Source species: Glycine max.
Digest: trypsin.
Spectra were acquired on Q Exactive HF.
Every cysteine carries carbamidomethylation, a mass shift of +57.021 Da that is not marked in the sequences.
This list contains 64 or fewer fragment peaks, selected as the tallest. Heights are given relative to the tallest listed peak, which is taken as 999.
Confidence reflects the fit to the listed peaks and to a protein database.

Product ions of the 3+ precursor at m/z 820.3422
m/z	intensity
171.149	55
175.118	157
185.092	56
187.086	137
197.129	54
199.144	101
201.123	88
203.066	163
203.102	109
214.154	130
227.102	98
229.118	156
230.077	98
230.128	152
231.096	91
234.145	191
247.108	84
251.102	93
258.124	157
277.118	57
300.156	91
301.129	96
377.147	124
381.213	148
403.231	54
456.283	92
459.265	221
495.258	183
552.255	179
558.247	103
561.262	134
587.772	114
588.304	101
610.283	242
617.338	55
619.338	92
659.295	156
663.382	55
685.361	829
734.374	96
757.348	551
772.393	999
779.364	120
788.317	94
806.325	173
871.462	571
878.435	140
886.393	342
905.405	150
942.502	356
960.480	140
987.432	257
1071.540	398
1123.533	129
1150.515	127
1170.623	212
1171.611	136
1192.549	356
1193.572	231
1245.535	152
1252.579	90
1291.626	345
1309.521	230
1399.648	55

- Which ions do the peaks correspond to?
  234.145 y2 +SK | 381.213 y3 +F | 495.258 y4 +N | 610.283 y5 +D | 757.348 y6 +F | 886.393 y7 +E | 987.432 y8 +T | 1150.515 y9 +Y | 258.124 b2 +AW | 558.247 b4 +YH | 659.295 b5 +T | 806.325 b6 +M(ox) | 905.405 b7 +V | 1309.521 b11 | 788.317 b6-H2O | 230.128 a2 | 377.147 int. FDN

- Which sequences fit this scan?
  AWYHTM(ox)VSDSDYTEFDNFSK [0.99]

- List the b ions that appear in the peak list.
  b2, b4, b5, b6, b7 and b11.

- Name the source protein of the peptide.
  Large ribosomal subunit protein uL4 C-terminal domain-containing protein (LOC100779764, I1LZ03), residues 380 to 399 (other genes whose proteins hold it: 1).

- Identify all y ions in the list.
  y2, y3, y4, y5, y6, y7, y8 and y9.

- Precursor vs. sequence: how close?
  Calculation gives m/z 820.3426, hence an error of -0.5 ppm.